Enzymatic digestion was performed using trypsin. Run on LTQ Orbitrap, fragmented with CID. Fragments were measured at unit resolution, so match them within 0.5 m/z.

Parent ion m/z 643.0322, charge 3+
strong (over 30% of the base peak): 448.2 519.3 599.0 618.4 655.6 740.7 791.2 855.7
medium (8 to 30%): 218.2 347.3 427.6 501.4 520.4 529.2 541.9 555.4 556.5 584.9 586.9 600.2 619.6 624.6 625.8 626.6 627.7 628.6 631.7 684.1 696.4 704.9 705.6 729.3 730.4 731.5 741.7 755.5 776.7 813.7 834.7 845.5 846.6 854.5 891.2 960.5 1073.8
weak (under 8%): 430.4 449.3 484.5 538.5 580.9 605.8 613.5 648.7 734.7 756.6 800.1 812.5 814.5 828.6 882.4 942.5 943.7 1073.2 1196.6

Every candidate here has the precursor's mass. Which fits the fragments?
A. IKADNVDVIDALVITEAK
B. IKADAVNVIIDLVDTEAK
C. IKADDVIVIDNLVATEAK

Choice C (IKADDVIVIDNLVATEAK). b and y ions with a match: 11 for A, 8 for B and 23 for C.

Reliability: 0.99
Annotated peaks: y2 +AK 218.2, y3 +E 347.3, y4 +T 448.2, y5 +A 519.3, y6 +V 618.4, y7 +L 731.5, y8 +N 845.5, y9 +D 960.5, y11 2+ +VI 586.9, b7 755.5, b8 +V 854.5, b9 2+ +I 484.5, b10 2+ +D 541.9, b11 +N 1196.6, b11 2+ 599.0, b12 2+ +L 655.6, b13 2+ +V 704.9, b14 2+ +A 740.7, b15 2+ +T 791.2, b16 2+ +E 855.7, b17 2+ +A 891.2, y4-H2O 430.4, y8-NH3 828.6, y9-H2O 942.5, y13-H2O 2+ 684.1, y16-H2O 2+ 834.7, b16-H2O 2+ 846.6, b13-NH3 2+ or b13-H2O 2+ 696.4, y4 13C 449.3, y5 13C 520.4, y6 13C 619.6, b7 13C 756.6